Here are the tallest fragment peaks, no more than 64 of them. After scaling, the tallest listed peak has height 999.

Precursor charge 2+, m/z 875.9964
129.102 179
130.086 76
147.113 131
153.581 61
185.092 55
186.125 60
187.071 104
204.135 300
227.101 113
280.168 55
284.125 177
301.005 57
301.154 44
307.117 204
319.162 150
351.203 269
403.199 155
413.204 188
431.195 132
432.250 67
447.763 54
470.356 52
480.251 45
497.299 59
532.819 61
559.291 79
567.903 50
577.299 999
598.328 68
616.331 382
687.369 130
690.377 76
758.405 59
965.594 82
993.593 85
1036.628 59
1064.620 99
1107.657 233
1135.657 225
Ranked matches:
#1 RTSHITVVVAAPSLDGK (99%)
Calculated monoisotopic mass: 1749.9737 Da
Mass error: +2.6 ppm
Explained intensity: 47%
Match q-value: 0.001
Protein match: Large ribosomal subunit protein uL22 (rplV, A0A0K2G9U8)
Neutral mass: 1749.978 Da
Residues the ladder does not order: R1-V8, P12-S13
Fragment ions: 147.113 [y1], 204.135 [y2], 319.162 [y3], 432.250 [y4], 616.331 [y6], 687.369 [y7], 758.405 [y8], 447.763 [b8(2+)], 993.593 [b9], 497.299 [b9(2+)], 1064.620 [b10], 532.819 [b10(2+)], 1135.657 [b11], 129.102 [y1-18], 130.086 [y1-17], 186.125 [y2-18], 301.154 [y3-18], 598.328 [y6-18], 965.594 [a9], 1036.628 [a10], 413.204 [int(PSLD)]

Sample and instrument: The material is from Nitrospira moscoviensis. Recorded for this sample: strain: M-1; genome: NZ_CP011801.1; material: cells; medium: NOB mineral salts medium with nitrite; setting: membrane bioreactor, steady state; extract: membrane protein fraction (DDM solubilised). enzyme=trypsin. The instrument used was Q Exactive.